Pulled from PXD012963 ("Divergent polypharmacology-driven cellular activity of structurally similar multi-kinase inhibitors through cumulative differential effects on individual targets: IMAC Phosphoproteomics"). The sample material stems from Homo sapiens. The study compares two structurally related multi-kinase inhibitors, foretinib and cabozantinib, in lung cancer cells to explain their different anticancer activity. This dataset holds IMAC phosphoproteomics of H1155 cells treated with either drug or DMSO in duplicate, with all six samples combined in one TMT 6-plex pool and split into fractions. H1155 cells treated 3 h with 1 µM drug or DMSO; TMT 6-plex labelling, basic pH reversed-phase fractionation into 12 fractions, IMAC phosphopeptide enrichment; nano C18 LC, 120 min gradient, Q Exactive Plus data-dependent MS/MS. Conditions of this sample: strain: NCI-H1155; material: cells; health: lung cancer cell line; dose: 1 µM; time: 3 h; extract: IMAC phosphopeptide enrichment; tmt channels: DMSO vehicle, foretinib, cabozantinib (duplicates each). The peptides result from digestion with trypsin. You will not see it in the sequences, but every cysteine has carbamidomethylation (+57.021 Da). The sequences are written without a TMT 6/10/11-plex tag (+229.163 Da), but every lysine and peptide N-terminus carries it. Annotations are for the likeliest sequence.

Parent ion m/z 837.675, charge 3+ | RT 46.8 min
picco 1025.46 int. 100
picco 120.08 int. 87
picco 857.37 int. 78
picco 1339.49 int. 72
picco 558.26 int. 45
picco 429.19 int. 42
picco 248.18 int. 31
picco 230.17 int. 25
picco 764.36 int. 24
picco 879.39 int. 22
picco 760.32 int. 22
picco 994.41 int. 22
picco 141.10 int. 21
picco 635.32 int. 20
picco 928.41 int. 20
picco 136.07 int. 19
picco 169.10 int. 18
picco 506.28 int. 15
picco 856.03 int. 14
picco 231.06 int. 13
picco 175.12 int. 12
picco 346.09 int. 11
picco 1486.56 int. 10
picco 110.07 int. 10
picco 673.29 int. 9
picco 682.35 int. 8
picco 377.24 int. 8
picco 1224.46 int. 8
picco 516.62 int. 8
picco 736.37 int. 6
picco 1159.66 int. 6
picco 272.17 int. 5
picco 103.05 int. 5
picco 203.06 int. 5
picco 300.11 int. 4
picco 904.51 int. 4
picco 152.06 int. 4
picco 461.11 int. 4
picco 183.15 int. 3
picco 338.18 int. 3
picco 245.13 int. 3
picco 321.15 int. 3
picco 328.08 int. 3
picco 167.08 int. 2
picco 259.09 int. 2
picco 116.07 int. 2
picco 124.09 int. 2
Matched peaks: 120.08 immonium F, 136.07 immonium Y, 141.10 int. PA-CO, 169.10 int. PA, 175.12 y1, 203.06 int. SD, 230.17 intact tag, 231.06 int. DD, 245.13 int. FP, 259.09 int. EE, 300.11 int. PSD, 321.15 y2-NH3, 338.18 y2, 346.09 int. DDD, 377.24 b1, 429.19 y7 2+, 461.11 int. DDDD, 506.28 b2, 558.26 y4, 635.32 b3, 673.29 y5, 736.37 a4, 760.32 y6, 764.36 b4, 857.37 y7, 879.39 b5, 928.41 y8, 994.41 b6, 1025.46 y9, 1224.46 b8, 1339.49 b9, 1486.56 b10
Putative IDs:
1. FEEEDDDDDFPAPSDGYYR [99%]
Molecular formula: C107[13C]4H148N23[15N]O43 | Theoretical neutral mass: 2510.0237 Da | Intensity explained: 87% | Backbone bonds with an ion: 16 of 18 | Species: Homo sapiens | Residues the ladder does not order: G16-Y17